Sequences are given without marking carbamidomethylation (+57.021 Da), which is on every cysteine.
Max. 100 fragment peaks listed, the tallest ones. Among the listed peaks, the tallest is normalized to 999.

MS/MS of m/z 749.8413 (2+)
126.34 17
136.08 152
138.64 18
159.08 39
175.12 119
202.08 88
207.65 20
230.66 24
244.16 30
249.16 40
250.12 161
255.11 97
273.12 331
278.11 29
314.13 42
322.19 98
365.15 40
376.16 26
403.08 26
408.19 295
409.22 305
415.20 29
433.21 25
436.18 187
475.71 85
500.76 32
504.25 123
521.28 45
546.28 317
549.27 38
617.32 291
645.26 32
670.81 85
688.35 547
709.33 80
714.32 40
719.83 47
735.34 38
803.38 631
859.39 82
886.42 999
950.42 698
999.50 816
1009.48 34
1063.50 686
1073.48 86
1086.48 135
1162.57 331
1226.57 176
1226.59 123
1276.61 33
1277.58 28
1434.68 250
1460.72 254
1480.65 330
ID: ASNYLM[Oxidation]DAAHSFR - confident
PTMs: oxidation on M6
Molecular formula: C64H95N19O21S
Precursor mass error: +0.7 ppm
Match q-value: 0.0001
Measured neutral mass: 1497.668 Da
Identified fragments: {"886.42": "y8-CH4SO", "999.50": "y9-CH4SO", "950.42": "y8", "1063.50": "y9", "803.38": "y7", "688.35": "y6", "1162.57": "y10-CH4SO", "273.12": "b3", "546.28": "y4", "409.22": "y3", "408.19": "a4", "617.32": "y5", "436.18": "b4", "1226.57": "y10", "250.12": "int NY-CO", "136.08": "Y immonium", "175.12": "y1", "322.19": "y2", "255.11": "b3-H2O", "202.08": "int SN", "475.71": "y8 2+", "670.81": "y11 2+", "521.28": "a5", "714.32": "y12 2+", "365.15": "int SNY", "159.08": "b2", "549.27": "b5", "1276.61": "y11-CH4SO", "278.11": "int NY", "376.16": "int LM[Oxidation]D"}

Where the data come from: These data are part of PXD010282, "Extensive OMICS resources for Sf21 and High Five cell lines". The study's record names Spodoptera frugiperda and Trichoplusia ni. Recorded for this sample: strain: High Five; material: cells; extract: tryptic peptides, high pH reversed-phase prefractionated; method: MaxQuant Andromeda peak list, HCD FTMS. Digestion protease: trypsin. Fragment m/z values are singly charged equivalents where a charge could be assigned, and as recorded otherwise.